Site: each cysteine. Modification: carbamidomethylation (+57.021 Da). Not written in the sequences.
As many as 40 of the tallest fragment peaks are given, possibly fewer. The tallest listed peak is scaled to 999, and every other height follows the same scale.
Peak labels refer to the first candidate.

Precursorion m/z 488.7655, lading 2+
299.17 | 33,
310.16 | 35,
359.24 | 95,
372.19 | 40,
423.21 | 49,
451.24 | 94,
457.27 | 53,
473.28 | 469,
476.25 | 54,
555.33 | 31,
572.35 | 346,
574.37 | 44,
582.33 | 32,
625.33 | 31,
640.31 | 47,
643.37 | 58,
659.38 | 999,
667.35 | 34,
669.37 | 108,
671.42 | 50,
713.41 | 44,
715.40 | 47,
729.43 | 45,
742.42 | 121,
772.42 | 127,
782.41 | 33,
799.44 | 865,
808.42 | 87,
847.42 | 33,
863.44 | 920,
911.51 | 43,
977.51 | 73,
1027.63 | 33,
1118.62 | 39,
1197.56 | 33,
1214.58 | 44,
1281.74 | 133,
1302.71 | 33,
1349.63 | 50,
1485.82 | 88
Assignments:
y3 +ALR: 359.24
y4 +N: 473.28
y5 +V: 572.35
y6 +S: 659.38
y8 +GM(+15.99): 863.44
y5-17: 555.33
y7-64: 742.42
y8-64: 799.44
y8-18^2+: 423.21
b7-64: 625.33
internal NAL: 299.17
internal SVNA: 372.19
Best match: IGM(+15.99)SVNALR (99%)
PTMs: oxidation on M3; Formula: C40H73N13O13S; Calculated monoisotopic mass: 975.5172 Da; Explained intensity: 71%; Bond coverage: 5 of 8; Stretches of unproven order: G2-M3, A7-R9

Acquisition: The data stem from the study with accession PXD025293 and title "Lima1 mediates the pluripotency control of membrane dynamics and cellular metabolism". This sample is of Mus musculus origin. Conditions of this sample: treatment: proximity-dependent biotinylation of Lima1 interactors; extract: anti-biotin antibody enrichment of biotinylated peptides. Enzyme used for proteolysis: trypsin. Spectrometer: timsTOF Pro. Multiply charged fragments may be listed at their singly charged m/z, since the data were charge-deconvoluted.